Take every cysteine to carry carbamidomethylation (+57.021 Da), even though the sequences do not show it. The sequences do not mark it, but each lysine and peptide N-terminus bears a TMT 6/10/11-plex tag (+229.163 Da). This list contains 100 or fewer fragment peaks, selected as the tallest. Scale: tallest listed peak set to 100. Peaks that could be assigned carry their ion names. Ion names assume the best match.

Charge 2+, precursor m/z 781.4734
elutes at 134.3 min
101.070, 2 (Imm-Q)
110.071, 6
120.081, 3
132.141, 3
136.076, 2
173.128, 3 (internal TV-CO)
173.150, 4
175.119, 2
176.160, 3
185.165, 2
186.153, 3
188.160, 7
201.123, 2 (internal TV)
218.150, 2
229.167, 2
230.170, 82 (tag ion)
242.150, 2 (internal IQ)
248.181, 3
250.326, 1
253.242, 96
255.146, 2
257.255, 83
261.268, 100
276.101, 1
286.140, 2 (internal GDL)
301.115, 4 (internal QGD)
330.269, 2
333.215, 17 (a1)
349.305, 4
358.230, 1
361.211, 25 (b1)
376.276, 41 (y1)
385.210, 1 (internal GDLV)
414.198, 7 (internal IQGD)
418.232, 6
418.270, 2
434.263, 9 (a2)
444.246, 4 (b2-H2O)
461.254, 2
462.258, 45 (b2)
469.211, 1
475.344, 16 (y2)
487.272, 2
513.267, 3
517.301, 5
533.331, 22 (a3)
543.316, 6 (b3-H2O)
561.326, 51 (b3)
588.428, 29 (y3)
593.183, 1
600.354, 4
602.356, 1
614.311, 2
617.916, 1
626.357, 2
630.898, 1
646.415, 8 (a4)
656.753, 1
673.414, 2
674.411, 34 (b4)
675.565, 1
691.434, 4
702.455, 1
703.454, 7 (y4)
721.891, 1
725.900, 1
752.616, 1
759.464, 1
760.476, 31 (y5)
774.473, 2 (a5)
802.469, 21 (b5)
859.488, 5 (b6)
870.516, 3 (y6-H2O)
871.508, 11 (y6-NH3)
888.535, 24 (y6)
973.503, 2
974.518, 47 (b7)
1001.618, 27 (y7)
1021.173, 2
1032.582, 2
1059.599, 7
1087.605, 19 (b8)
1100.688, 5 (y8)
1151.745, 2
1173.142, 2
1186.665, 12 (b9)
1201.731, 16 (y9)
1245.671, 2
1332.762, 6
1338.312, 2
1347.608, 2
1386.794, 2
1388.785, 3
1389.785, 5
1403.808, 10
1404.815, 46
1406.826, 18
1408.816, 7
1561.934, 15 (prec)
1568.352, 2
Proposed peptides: {"MTVIQGDLVK": "99%"}
Modified residues: only the fixed ones; Error: +0.5 ppm; Matched intensity: 57%; Bond coverage: 9 of 9; Order not fixed by the main ion series: none

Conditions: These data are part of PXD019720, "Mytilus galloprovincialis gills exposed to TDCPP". Taxon: Mytilus galloprovincialis. Sample details: run type: fraction series; material: gills; mixed conditions: control, solvent control (acetone) and TDCPP 10 µg/L at 7 and 28 days; extract: high pH reversed-phase peptide fraction; fraction: fraction 6. The protease here was trypsin. The mass spectrometer was LTQ Orbitrap Elite.